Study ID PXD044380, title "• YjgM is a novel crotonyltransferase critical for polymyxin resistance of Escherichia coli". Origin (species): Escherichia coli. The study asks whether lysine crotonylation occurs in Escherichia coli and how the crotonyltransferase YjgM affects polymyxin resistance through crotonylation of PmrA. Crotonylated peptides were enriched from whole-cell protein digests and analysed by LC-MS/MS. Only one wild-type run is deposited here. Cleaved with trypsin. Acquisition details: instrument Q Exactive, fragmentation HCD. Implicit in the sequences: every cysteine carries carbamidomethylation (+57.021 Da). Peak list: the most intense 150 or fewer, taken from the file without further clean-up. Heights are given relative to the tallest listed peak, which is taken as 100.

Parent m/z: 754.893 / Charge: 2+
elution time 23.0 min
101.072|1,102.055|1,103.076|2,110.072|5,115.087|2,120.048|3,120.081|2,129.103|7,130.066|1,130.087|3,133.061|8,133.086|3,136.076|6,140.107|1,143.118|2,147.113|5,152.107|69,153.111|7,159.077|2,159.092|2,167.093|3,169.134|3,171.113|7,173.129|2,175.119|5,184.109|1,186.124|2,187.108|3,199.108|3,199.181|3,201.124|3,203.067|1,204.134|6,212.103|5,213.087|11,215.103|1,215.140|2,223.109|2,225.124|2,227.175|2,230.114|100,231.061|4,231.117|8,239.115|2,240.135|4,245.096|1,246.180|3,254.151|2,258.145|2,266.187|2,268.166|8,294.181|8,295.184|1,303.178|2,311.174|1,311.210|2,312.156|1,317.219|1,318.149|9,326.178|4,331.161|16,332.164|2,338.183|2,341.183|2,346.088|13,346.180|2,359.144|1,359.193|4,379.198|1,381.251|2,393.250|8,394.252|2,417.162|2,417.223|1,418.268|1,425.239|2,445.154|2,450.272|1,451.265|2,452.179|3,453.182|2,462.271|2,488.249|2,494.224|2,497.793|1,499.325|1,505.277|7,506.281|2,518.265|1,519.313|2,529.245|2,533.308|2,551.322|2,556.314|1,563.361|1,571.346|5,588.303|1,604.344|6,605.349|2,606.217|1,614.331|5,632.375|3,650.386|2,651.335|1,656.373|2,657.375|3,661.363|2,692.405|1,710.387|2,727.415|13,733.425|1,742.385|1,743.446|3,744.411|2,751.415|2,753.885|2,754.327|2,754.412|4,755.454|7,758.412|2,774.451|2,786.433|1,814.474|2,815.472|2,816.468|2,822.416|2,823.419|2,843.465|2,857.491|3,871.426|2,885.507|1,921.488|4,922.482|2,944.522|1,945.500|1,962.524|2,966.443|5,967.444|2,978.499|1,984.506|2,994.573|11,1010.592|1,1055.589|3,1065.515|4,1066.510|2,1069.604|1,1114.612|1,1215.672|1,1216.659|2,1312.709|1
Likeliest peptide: GLM(+15.99)PNPK(+68.03)VGTVTPN
How sure: highly likely, 90%
Mods: oxidation on M3 and crotonylation on K7
Formula: C66H109N17O21S
Calculated monoisotopic mass: 1507.7705 Da
Explained intensity: 38%
Bonds covered: 8 of 13
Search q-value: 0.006
Species: Escherichia coli
Measured neutral mass: 1507.771 Da
Residues whose order the peaks leave open: G1-L2, P4-N5, P6-K7, G9-V11
Ion assignments: y1 at 133.061 | a2 at 143.118 | b2 at 171.113 | y2-H2O at 212.103 | y2-NH3 at 213.087 | y2 at 230.114 | y2 iso1 at 231.117 | int VGT-H2O at 240.135 | b3-CH4SO at 254.151 | int VGT at 258.145 | b3 at 318.149 | y3 at 331.161 | y3 iso1 at 332.164 | int GTVT at 359.193 | int PK(+68.03)V at 393.250 | int PK(+68.03)V iso1 at 394.252 | int PK(+68.03)VG at 450.272 | int PNPK(+68.03) at 505.277 | int PNPK(+68.03) iso1 at 506.281 | b5 at 529.245 | int PK(+68.03)VGT at 551.322 | y6 at 588.303 | int PNPK(+68.03)V at 604.344 | int PNPK(+68.03)V iso1 at 605.349 | int PK(+68.03)VGTV at 650.386 | b7 at 822.416 | b7 iso1 at 823.419 | b8-CH4SO at 857.491 | b8 at 921.488 | y9-H2O at 962.524 | b12-CH4SO at 1215.672